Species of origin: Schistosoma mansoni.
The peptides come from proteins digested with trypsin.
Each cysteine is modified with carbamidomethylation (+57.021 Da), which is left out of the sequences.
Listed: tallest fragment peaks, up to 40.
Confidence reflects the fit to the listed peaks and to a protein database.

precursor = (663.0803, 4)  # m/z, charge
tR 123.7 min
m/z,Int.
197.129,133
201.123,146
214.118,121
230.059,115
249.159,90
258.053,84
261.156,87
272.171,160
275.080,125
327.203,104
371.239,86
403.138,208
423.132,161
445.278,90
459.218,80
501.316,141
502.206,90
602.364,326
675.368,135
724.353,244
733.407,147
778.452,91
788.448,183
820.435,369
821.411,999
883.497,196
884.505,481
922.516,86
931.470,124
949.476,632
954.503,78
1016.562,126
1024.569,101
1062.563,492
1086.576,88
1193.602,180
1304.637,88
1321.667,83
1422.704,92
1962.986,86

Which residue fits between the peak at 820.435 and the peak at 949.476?
It works out to 129.041, which fits glutamate (E) (residue mass 129.043).

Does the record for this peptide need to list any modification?
Nope.

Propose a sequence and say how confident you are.
CNQVGKPVICATQMLESMTTKPR
Confidence: almost certain, 99%

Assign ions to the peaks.
272.171 is y2; 501.316 is y4; 602.364 is y5; 733.407 is y6; 820.435 is y7; 949.476 is y8; 1062.563 is y9; 1193.602 is y10; 1321.667 is y11; 1422.704 is y12; 1962.986 is y17; 275.080 is b2; 403.138 is b3; 502.206 is b4; 931.470 is y8-H2O; 1304.637 is y11-NH3; 258.053 is b2-NH3; 197.129 is int PV; 327.203 is int TKP

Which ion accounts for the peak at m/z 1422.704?
At m/z 1422.704: y12, corresponding to the last 12 residues (TQMLESMTTKPR), charge 1+.